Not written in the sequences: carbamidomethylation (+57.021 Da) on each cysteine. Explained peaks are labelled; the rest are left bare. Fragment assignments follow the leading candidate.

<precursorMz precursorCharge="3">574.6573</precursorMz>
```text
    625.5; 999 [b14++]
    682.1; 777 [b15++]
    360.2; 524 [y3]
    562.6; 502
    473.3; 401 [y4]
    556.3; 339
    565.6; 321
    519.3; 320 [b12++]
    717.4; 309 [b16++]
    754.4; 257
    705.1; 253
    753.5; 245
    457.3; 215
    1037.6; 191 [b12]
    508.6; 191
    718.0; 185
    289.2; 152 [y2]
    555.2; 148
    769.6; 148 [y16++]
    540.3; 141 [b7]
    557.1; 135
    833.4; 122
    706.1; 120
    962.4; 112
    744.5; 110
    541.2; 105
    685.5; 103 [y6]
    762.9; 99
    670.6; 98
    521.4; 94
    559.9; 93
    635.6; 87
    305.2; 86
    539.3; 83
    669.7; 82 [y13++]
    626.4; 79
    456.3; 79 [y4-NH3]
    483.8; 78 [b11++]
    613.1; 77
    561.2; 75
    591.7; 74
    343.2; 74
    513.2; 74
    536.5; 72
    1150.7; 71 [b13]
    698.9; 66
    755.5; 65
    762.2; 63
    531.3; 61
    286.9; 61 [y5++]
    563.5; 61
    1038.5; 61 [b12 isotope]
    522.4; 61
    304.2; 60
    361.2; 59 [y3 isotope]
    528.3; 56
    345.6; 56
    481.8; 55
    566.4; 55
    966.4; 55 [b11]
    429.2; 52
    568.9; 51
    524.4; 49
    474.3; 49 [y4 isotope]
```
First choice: LAGAAGVPAEEAIVLANR (confidence 99%)
PTMs: none
Formula: C75H128N22O24
Precursor mass error: +1.7 ppm
Share of listed intensity explained: 47%
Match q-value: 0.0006
Source protein: FRAS1-related extracellular matrix protein 2 (FREM2, Q5SZK8)
Species: Homo sapiens
Specificity: one end was not made by the enzyme
Order not fixed by the main ion series: L1-A2, G3-A5, G6-V7, P8-E11, N17-R18

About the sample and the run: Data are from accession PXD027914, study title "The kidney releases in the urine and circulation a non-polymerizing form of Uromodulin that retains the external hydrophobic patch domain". organism=Homo sapiens. Sample conditions: method: Orbitrap Fusion Lumos, trypsin digest, CID. Digestion: trypsin. MS/MS fragmentation: CID. Low-resolution MS/MS; allow 0.5 m/z on fragment masses.